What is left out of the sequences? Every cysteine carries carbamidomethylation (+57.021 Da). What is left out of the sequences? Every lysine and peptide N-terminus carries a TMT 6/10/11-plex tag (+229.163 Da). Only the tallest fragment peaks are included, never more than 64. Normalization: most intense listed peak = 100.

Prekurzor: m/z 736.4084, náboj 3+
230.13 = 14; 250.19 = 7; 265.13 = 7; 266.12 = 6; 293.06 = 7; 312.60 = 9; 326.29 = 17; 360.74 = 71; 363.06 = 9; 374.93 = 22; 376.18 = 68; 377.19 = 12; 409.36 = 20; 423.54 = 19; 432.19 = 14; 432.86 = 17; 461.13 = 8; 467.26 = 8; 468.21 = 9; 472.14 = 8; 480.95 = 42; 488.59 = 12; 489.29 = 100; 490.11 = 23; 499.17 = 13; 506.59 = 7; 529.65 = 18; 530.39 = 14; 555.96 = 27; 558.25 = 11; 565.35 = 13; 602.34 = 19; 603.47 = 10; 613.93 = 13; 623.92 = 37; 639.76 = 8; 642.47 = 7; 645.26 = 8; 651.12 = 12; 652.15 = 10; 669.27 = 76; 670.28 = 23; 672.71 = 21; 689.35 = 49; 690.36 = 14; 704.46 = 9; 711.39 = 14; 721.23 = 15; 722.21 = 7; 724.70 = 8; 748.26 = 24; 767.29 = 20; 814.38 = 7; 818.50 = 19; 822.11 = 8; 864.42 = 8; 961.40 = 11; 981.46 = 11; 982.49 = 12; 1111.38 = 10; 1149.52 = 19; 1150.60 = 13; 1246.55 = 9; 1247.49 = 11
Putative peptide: VGLS[+79.9663]TPPPPAYESIIK
Confidence: 0.60
Other possibilities: VGLST[+79.9663]PPPPAYESIIK (prob. 0.40)
Source protein: Myc target protein 1 (MYCT1, Q8N699)
Fragment ions for the first candidate: 376.18: y1, 489.29: y2, 602.34: y3, 689.35: y4, 818.50: y5, 981.46: y6, 1149.52: y8, 1246.55: y9, 623.92: y9²⁺, 499.17: b3, 250.19: b3²⁺, 767.29: b5, 864.42: b6, 961.40: b7, 529.65: b8²⁺, 613.93: b10²⁺, 669.27: b5-H3PO4, 480.95: b8-H3PO4²⁺, 377.19: y1+i, 490.11: y2+i, 603.47: y3+i, 670.28: b5-H3PO4+i, 690.36: y4+i, 1150.60: y8+i

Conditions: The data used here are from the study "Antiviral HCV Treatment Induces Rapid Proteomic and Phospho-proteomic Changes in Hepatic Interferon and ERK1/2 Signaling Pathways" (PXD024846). The sample was prepared from Homo sapiens. Lysates reduced, alkylated, methanol/chloroform precipitated, LysC/trypsin digested, TMT10plex labelled, pooled; Fe-NTA phosphopeptide enrichment; nanoLC C18 Orbitrap, SPS-MS3 (HCD) and a second HCD-MS2 ion-trap analysis. Spectrometer: Orbitrap Fusion. Fragment tolerance: 0.5 m/z.